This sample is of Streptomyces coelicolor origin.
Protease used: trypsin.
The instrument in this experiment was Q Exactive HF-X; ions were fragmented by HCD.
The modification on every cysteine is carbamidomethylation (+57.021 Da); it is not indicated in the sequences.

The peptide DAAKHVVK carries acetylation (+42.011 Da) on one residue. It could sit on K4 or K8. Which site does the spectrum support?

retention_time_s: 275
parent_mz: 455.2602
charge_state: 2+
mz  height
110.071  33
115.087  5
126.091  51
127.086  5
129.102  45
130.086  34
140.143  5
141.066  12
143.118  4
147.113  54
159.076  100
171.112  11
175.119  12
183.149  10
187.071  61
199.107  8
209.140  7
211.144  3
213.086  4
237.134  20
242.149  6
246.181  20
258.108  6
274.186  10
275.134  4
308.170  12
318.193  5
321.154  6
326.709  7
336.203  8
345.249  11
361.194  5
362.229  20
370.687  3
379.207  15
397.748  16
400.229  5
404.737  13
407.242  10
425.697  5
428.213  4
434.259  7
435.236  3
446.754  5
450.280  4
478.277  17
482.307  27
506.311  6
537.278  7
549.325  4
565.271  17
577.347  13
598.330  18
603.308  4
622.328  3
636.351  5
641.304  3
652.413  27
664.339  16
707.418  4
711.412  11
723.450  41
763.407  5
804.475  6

Ion evidence (y1 at 147.113, y2 at 246.181 and y4 at 482.307) fits K4, not K8. The modified site is K4, giving DAAK[+42.0106]HVVK.

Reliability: 0.99
Matched peaks: imm H 110.071 | imm K(ac)-NH3 126.091 | y1-H2O 129.102 | y1-NH3 130.086 | imm K(ac) 143.118 | y1 147.113 | a2 159.076 | b2 187.071 | internal HV-CO 209.140 | internal HV 237.134 | internal AK[+42.0106] 242.149 | y2 246.181 | b3 258.108 | internal K[+42.0106]H 308.170 | y5-NH3²⁺ 318.193 | y5²⁺ 326.709 | internal HVV 336.203 | y3 345.249 | y6²⁺ 362.229 | internal AK[+42.0106]H 379.207 | y7²⁺ 397.748 | internal K[+42.0106]HV 407.242 | b4 428.213 | internal AK[+42.0106]HV 478.277 | y4 482.307 | internal K[+42.0106]HVV 506.311 | a5 537.278 | b5 565.271 | y5 652.413 | b6 664.339 | y6 723.450 | b7 763.407